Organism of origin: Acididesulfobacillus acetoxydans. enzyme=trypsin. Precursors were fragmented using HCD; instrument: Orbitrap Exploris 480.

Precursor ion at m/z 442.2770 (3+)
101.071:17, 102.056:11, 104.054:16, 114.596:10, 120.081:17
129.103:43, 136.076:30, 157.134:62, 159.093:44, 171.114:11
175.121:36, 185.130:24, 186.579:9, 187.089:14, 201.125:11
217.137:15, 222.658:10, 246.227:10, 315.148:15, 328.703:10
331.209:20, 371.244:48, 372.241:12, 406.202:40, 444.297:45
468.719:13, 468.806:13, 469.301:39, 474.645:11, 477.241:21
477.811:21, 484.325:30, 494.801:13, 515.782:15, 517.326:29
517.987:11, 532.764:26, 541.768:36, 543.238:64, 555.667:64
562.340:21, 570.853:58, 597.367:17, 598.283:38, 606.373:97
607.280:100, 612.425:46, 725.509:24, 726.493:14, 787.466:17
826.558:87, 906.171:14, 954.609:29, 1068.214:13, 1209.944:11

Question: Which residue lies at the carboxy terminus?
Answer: Arginine (R)

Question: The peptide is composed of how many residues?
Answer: The peptide is 11 residues long.

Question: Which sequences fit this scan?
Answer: LAWQTIKIPVR (99%)

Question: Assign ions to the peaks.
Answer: 101.07 imm. Q, 157.13 a2, 159.09 imm. W, 175.12 y1, 185.13 b2, 315.15 internal WQ, 371.24 y3, 468.81 y8-H2O++, 469.30 y8-NH3++, 477.81 y8++, 484.33 y4, 562.34 y9-NH3++, 570.85 y9++, 597.37 y10-H2O++, 606.37 y10++, 612.43 y5, 725.51 y6, 826.56 y7, 954.61 y8

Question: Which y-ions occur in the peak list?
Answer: y1, y3, y4, y5, y6, y7, y8, y9 and y10.

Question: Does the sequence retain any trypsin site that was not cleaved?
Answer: 1, C-terminal to K7.

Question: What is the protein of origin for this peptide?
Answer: Quaternary amine transport ATP-binding protein (DEACI_1281, A0A8S0W2D5), residues 211 to 221.

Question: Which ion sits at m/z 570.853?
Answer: The peak at m/z 570.853 is assigned to y9++, which represents the last 9 residues (WQTIKIPVR), charge 2+.